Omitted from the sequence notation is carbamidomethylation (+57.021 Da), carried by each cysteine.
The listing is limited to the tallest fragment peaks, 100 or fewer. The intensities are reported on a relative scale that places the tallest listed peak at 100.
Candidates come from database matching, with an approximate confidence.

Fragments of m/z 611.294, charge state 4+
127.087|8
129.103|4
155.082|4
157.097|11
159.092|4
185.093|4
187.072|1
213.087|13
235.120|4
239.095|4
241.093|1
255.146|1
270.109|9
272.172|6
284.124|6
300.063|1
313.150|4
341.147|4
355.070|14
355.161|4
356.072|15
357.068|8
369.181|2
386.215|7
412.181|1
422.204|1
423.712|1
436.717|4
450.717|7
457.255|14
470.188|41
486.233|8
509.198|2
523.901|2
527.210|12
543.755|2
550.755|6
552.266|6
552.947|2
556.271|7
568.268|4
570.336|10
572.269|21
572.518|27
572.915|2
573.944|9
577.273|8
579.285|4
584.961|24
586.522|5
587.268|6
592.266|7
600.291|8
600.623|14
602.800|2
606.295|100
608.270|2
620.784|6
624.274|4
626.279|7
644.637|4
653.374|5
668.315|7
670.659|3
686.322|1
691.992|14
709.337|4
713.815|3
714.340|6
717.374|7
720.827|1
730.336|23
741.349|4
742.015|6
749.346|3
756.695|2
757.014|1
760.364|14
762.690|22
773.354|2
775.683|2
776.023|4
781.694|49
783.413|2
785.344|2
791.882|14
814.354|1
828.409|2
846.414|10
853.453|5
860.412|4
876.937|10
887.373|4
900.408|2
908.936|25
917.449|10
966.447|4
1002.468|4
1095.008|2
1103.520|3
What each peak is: 272.172: y2, 386.215: y3, 457.255: y4, 570.336: y5, 717.374: y6, 846.414: y7, 423.712: y7++, 917.449: y8, 552.266: y9++, 791.882: y13++, 860.412: y14++, 573.944: y14+++, 908.936: y15++, 606.295: y15+++, 966.447: y16++, 644.637: y16+++, 668.315: y17+++, 691.992: y18+++, 1095.008: y19++, 730.336: y19+++, 762.690: y20+++, 572.269: y20++++, 781.694: y21+++, 586.522: y21++++, 157.097: b2, 369.181: b4, 626.279: b7, 686.322: b19+++, 255.146: y2-NH3, 653.374: y6-CH4SO, 828.409: y7-H2O, 853.453: y8-CH4SO, 450.717: y8-NH3++, 543.755: y9-NH3++, 876.937: y15-CH4SO++, 422.204: b5-H2O, 608.270: b7-H2O, 129.103: a2, 127.087: internal GP-CO, 155.082: internal GP, 185.093: internal PD-CO, 187.072: internal DA, 213.087: internal PD, 235.120: internal PH, 270.109: internal GPD, 284.124: internal PDA, 341.147: internal GPDA, 355.161: internal PDAA, 470.188: internal PDAAD, 714.340: internal PHGREH, 159.092: imm(W), 572.518: y20++++ 13C
ID: VGPDAADPHGREHWAEM[+15.9949]LANPR - 0.99
Modifications: oxidation on M17 | Formula: C104H156N34O33S | Intensity explained: 70% | Protein: Synaptotagmin-3 (SYT3, Q9BQG1) | Position in protein: 537-558 | Taxon: Homo sapiens | Observed mass: 2441.147 Da

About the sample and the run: In terms of species, the sample is from Homo sapiens. enzyme=trypsin. Fragmentation was done with HCD.